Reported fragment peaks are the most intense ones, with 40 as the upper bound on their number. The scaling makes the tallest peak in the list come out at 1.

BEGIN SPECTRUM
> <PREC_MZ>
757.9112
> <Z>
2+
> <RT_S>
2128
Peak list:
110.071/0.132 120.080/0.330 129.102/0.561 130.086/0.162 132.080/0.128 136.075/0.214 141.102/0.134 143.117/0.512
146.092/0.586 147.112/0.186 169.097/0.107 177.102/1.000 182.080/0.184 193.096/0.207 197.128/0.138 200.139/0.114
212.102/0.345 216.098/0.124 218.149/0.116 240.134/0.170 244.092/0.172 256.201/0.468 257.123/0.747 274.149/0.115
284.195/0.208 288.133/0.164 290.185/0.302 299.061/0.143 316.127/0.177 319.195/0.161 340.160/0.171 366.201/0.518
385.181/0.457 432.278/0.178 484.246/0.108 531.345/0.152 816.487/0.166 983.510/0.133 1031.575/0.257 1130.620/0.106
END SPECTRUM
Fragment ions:
y1-H2O: 129.102
y1-NH3: 130.086
y1: 147.112
y2-H2O: 200.139
y2: 218.149
b2: 257.123
y3: 319.195
b3: 385.181
y4: 432.278
b4: 484.246
y5: 531.345
y8: 816.487
y10: 1031.575
y11: 1130.620
Leading candidate: [+57.0215]-AQQVSQGLDVLTAK
How sure: likely, 75%

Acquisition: For digestion, trypsin was used. The experiment used HCD for fragmentation.